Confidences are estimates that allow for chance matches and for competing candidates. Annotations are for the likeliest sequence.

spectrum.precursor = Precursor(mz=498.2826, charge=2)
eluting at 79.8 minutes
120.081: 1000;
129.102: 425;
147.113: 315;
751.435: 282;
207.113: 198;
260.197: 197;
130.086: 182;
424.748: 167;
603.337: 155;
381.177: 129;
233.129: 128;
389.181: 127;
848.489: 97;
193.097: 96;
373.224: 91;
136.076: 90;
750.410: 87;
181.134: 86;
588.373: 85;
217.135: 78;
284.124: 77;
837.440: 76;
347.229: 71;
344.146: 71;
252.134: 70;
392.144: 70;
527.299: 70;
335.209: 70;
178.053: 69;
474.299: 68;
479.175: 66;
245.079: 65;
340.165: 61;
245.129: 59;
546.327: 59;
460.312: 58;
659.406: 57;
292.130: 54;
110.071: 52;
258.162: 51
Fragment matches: immonium F (120.08); y1-H2O (129.10); y1-NH3 (130.09); immonium Y (136.08); y1 (147.11); a2 (217.14); b2 (245.13); y2 (260.20); internal-YQ (292.13); y3 (347.23); internal-PYQ (389.18); y7++ (424.75); y4 (460.31); y5 (588.37); y6 (751.44); y7 (848.49)
Top candidate: FPYQISLK 0.99
Error: +1.9 ppm | Backbone bonds with an ion: 7 of 7 | Order not fixed by the main ion series: none
Probable second peptide in the scan: KFPPGESFEDVLK, 3+, precursor 498.26. Ions: b3 (373.22); b5 (527.30); y5 (603.34); y7 (837.44)

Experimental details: The sample comes from Temnothorax nylanderi. Proteolysis was carried out with trypsin. Tandem mass spectra were obtained on Q Exactive HF by means of HCD fragmentation.